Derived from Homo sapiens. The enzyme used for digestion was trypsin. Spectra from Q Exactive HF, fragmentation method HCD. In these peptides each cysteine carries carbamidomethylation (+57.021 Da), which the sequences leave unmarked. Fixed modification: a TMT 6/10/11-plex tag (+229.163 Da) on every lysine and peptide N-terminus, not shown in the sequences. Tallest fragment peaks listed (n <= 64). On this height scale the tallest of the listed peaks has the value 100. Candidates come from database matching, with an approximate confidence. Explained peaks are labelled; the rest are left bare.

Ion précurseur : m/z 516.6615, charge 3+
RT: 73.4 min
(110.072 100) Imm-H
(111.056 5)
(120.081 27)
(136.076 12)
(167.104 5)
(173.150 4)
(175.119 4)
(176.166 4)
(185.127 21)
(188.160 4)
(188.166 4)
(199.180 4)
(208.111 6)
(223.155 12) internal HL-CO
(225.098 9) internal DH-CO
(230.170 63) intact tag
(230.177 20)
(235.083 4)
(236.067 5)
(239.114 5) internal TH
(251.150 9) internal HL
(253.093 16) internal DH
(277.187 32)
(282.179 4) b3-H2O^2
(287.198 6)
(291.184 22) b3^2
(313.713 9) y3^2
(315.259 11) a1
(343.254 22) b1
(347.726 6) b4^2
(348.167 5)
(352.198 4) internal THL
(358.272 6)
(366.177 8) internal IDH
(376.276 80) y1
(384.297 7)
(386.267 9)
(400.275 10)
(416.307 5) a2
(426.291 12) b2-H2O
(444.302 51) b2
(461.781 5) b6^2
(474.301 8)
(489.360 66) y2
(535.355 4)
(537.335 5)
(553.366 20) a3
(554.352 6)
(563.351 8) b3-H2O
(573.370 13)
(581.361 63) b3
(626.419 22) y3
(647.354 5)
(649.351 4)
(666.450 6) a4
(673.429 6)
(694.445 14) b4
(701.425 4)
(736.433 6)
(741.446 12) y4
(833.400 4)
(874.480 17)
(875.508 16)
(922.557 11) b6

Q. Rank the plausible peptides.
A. LTHLIDHLK (confidence 99%)

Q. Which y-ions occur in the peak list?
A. y1, y2, y3 and y4.

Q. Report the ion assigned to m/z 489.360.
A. m/z 489.360 is labelled y2, which refers to the last 2 residues (LK), charge 1+.

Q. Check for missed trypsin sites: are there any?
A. None present.